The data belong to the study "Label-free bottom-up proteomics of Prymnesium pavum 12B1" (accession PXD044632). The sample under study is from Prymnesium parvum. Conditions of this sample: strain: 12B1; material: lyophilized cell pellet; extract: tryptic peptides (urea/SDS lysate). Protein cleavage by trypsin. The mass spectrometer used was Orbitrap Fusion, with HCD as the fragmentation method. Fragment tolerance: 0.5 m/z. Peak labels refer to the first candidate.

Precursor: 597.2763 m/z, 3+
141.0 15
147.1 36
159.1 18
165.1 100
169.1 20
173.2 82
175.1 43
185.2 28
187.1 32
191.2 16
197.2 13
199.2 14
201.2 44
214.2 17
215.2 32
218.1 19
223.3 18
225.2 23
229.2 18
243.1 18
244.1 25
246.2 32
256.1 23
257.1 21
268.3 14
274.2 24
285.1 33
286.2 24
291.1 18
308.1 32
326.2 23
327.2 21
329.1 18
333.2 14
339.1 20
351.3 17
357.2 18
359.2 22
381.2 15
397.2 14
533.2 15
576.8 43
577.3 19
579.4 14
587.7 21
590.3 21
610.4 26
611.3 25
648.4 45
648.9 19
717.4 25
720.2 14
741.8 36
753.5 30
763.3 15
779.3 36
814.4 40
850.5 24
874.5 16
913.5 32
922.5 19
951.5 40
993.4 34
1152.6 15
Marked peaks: 175.1 is y1, 246.2 is y2, 333.2 is y3, 533.2 is y5, 590.3 is y6, 814.4 is y8, 913.5 is y9, 329.1 is y10+++, 1152.6 is y12, 576.8 is y12++, 648.9 is y14++, 741.8 is y16++, 308.1 is b2, 717.4 is b7-H2O
Proposed sequence: FC(cam)GEGSPAAVSHGSISAR
Match probability: 0.99
Mods: carbamidomethylation on C2; Elemental formula: C74H116N24O26S; Mass error: -8.0 ppm; Share of listed intensity explained: 23%; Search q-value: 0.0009; From protein: Mind bomb SH3 repeat domain-containing protein (AB1Y20_014274, A0AB34IEQ3); Residues: 712-729